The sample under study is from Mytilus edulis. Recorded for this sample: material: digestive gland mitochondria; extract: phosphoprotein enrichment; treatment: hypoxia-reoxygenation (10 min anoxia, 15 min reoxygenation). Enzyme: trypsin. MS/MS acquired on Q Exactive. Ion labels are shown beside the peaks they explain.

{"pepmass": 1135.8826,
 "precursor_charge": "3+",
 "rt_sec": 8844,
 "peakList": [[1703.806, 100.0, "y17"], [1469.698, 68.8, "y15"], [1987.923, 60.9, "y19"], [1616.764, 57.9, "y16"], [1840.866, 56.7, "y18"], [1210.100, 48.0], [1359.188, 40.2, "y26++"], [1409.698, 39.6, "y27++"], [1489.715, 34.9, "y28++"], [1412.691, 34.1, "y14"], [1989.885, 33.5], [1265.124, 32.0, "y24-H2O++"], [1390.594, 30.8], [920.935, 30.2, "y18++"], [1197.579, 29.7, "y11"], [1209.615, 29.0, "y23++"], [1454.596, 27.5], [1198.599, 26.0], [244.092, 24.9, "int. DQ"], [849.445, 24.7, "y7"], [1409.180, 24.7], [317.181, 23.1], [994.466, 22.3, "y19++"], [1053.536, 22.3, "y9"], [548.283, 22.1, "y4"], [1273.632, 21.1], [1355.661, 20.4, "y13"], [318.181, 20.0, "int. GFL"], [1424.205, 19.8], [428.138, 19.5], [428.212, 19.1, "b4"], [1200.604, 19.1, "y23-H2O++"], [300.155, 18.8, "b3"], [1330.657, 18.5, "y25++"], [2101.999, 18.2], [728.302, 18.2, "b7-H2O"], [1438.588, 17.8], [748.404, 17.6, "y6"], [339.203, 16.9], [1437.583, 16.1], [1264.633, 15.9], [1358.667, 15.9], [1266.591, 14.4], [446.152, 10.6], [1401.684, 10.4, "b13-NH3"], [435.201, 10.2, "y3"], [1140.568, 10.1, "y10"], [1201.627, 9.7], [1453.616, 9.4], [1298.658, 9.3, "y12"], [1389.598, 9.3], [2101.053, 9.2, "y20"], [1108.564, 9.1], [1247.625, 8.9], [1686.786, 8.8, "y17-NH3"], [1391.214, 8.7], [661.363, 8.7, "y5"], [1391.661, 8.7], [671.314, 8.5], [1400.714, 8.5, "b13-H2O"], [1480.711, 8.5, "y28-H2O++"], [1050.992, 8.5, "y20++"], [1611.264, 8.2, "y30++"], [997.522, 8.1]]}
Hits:
1. LADQC(cam)TGLQ(deam)GFLIFHSFGGGTGSGFTSLLMER	0.60
2. LADQC(cam)TGLQGFLIFHSFGGGTGSGFTSLLMER selected as M+1	0.10
Either deamidation, or the instrument picked a heavier isotope.